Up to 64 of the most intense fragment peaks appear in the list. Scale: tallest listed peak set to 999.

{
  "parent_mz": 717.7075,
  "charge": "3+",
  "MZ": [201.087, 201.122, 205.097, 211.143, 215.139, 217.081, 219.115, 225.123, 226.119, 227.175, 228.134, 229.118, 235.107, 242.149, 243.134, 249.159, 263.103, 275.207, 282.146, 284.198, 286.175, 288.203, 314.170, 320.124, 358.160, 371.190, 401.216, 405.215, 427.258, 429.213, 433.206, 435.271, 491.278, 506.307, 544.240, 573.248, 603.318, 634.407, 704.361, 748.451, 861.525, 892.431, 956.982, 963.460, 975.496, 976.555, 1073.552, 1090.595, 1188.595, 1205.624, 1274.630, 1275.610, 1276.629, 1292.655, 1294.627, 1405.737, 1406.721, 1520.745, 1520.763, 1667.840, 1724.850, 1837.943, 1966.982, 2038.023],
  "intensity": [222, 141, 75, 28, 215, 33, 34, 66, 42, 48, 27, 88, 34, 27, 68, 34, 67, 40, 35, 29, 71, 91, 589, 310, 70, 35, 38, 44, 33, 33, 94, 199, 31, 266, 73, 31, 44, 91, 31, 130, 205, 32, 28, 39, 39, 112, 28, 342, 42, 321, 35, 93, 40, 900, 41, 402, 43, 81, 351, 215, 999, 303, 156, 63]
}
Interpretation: LAELGFDLSDNDLNKAFLR, near certain, 99%
Mods: none
Precursor error: -0.1 ppm
Bonds covered: 17 of 18
Protein: 2-isopropylmalate synthase (leuA, B1XLQ9)
Location: 358-376
Residues the ladder does not order: L18-R19
Assigned peaks: 1724.85 -> y15 | 1292.66 -> y11 | 314.17 -> b3 | 1405.74 -> y12 | 1520.76 -> y13 | 1090.60 -> y9 | 1205.62 -> y10 | 320.12 -> GFD internal | 1837.94 -> y16 | 506.31 -> y4 | 201.09 -> AE internal | 215.14 -> EL-CO internal | 1667.84 -> y14 | 861.53 -> y7 | 435.27 -> y3 | 1966.98 -> y17 | 201.12 -> LS internal | 748.45 -> y6 | 976.56 -> y8 | 433.21 -> LGFD internal | 634.41 -> y5 | 288.20 -> y2 | 229.12 -> DL internal | 205.10 -> GF internal | 286.18 -> a3 | 243.13 -> EL internal | 263.10 -> FD internal | 225.12 -> EL-H2O internal | 2038.02 -> y18 | 603.32 -> y10^2+ | 1188.60 -> y10-NH3 | 371.19 -> AELG internal | 235.11 -> FD-CO internal | 427.26 -> b4 | 228.13 -> LN internal

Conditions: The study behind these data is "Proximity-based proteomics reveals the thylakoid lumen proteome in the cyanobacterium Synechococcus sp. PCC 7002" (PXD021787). Species in the dataset: Synechococcus sp. and Picosynechococcus sp. PCC 7002. Experimental condition: strain: PCC 7002; material: cells; medium: A+ medium, 37 °C, continuous light; treatment: biotin-phenol 2.5 mM 30 min then H2O2 10 mM 1 min (APEX2 labelling); extract: streptavidin enrichment of biotinylated proteins, on-bead trypsin digest. Protease used: trypsin. MS used: Q Exactive HF-X. The software merged each recognised isotope cluster into one peak at charge 1.